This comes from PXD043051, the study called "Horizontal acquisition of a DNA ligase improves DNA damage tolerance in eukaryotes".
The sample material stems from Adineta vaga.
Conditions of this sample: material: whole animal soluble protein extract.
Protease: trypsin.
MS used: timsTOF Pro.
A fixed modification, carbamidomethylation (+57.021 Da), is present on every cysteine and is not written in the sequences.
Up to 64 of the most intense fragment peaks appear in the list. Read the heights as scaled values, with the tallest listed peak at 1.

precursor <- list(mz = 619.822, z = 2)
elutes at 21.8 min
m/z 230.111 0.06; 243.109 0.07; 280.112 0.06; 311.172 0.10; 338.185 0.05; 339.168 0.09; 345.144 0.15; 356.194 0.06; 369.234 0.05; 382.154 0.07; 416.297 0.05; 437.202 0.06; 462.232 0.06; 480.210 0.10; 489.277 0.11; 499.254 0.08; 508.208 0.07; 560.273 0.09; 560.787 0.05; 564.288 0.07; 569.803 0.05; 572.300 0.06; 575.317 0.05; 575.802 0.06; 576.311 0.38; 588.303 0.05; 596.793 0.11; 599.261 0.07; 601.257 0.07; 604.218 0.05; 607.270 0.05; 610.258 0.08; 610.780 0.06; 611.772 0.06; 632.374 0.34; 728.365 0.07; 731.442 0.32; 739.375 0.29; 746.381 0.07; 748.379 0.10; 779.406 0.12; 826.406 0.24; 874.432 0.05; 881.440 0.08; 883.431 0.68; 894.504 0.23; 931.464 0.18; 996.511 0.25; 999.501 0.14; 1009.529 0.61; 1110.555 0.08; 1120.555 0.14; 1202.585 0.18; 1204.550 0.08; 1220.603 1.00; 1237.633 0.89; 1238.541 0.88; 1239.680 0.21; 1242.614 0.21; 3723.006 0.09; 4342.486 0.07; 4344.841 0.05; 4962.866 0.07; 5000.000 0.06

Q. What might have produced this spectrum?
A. TQDYVSEIRK, 99%

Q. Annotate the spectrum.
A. {"y8": 1009.529, "y5": 632.374, "y6": 731.442, "y7": 894.504, "b3": 345.144, "y9-NH3": 1120.555, "a4": 480.210, "b4": 508.208, "b2": 230.111, "y3": 416.297, "y9-NH3++": 560.787, "b5": 607.270}

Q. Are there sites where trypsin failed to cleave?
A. 1 skipped, after R9.

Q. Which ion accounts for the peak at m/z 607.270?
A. The annotation at m/z 607.270 is b5, which stands for the first 5 residues (TQDYV), charge 1+.

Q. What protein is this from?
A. Enoyl reductase (ER) domain-containing protein (OKA104_LOCUS7158, A0A814MBH5, Adineta steineri), residues 202 to 211; it is shared, with other genes numbering 4.

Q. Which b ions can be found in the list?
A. b2, b3, b4 and b5.